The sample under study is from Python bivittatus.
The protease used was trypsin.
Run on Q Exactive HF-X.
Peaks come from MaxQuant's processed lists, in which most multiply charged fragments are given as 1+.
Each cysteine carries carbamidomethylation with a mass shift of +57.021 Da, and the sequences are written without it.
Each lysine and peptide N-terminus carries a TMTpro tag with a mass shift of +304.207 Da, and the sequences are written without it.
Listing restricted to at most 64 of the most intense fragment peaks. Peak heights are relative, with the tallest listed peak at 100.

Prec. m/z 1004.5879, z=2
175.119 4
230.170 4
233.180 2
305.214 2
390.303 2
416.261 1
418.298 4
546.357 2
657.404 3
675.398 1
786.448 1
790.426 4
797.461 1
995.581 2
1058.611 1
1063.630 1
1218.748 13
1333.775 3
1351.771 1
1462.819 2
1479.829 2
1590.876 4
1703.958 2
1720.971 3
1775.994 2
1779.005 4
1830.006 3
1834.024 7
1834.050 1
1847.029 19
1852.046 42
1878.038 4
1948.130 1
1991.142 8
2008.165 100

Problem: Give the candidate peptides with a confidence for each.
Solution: LQEDKEQIQLR
Match probability: 0.99
Other contenders: -

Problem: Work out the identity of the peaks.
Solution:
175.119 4 y1
230.170 4 unassigned
233.180 2 unassigned
305.214 2 cleaved tag
390.303 2 a1
416.261 1 y3
418.298 4 b1
546.357 2 b2
657.404 3 y5
675.398 1 b3
786.448 1 y6
790.426 4 b4
797.461 1 unassigned
995.581 2 prec-H2O++
1058.611 1 unassigned
1063.630 1 unassigned
1218.748 13 y7
1333.775 3 y8
1351.771 1 b6
1462.819 2 y9
1479.829 2 b7
1590.876 4 y10
1703.958 2 b9-NH3
1720.971 3 b9
1775.994 2 unassigned
1779.005 4 unassigned
1830.006 3 unassigned
1834.024 7 unassigned
1834.050 1 b10
1847.029 19 unassigned
1852.046 42 unassigned
1878.038 4 unassigned
1948.130 1 unassigned
1991.142 8 unassigned
2008.165 100 prec

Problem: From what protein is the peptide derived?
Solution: Plectin isoform X1 (LOC103048428, A0A9F3QTW4), residues 2346 to 2356.

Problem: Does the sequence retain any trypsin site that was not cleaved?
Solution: 1 (after K5).